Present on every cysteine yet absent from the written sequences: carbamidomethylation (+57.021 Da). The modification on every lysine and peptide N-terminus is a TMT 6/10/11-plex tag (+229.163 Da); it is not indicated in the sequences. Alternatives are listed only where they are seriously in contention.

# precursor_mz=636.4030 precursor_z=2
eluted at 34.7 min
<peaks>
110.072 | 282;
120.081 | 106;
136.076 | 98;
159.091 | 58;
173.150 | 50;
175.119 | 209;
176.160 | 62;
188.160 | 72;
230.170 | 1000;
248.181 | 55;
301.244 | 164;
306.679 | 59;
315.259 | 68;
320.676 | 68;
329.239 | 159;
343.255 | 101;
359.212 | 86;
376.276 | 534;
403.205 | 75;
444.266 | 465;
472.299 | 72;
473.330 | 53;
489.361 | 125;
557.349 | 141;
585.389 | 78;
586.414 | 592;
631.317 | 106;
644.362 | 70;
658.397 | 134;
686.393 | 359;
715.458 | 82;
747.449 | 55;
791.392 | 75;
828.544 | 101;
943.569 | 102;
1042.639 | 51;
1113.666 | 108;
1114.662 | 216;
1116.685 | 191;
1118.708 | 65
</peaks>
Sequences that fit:
- VDLEPLK: confident, 99%
Modified residues: only the fixed ones; Formula: C53[13C]8H104N10[15N]2O16; Calculated mass: 1270.7902 Da; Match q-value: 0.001; From protein: Nestin (NES, P48681); Location: 783-789; Order not fixed by the main ion series: none
Identified fragments: 230.170 (whole tag); 301.244 (a1); 329.239 (b1); 376.276 (y1); 444.266 (b2); 489.361 (y2); 557.349 (b3); 586.414 (y3); 658.397 (a4); 686.393 (b4); 715.458 (y4); 828.544 (y5); 943.569 (y6)

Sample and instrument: Organism of origin: Homo sapiens. Synovial tissue lysed in SDT buffer (SDS, Tris, DTT), trypsin digestion, TMT labelling, high pH reversed-phase fractionation into fractions, LC-MS/MS on Q Exactive. Conditions of this sample: run type: fraction series; material: synovial tissue; mixed groups: rheumatoid arthritis pools and osteoarthritis pools; extract: high pH reversed-phase peptide fraction. Digestion enzyme: trypsin. Spectra from Q Exactive, fragmentation method HCD.